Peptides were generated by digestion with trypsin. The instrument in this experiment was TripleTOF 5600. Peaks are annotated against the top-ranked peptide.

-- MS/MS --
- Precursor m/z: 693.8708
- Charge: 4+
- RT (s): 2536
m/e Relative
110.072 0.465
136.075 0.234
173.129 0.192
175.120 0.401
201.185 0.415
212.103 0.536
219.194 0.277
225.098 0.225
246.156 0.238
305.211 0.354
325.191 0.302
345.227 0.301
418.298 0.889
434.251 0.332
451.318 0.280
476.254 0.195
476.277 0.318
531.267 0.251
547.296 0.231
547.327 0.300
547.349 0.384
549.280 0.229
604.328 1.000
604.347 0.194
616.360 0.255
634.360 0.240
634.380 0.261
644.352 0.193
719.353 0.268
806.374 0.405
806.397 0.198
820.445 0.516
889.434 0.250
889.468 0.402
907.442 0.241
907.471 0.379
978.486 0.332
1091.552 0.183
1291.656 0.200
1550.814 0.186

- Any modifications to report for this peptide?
  Yes, this peptide has an iTRAQ 8-plex tag on the N-terminus.

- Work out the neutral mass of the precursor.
  The calculation (m/z − 1.00728) × 4 returns 2771.454 Da.

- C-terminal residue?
  Arginine, R.

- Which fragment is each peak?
  110.07  imm H
175.12  y1
212.10  int PN
225.10  int HS
246.16  y2
325.19  int IPN
345.23  y3
418.30  b1
547.30  y5
547.35  b2
549.28  int PNLHS
604.33  y6
616.36  b3-H2O
634.38  b3
719.35  y7
806.37  y8
820.45  b5
889.47  b6-H2O
907.47  b6
978.49  y10
1091.55  y11
1291.66  y13
1550.81  b12-H2O

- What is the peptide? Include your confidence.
  * [iTRAQ8plex]-IESADSIPNLHSIITASDGAMVAR (prob. 99%)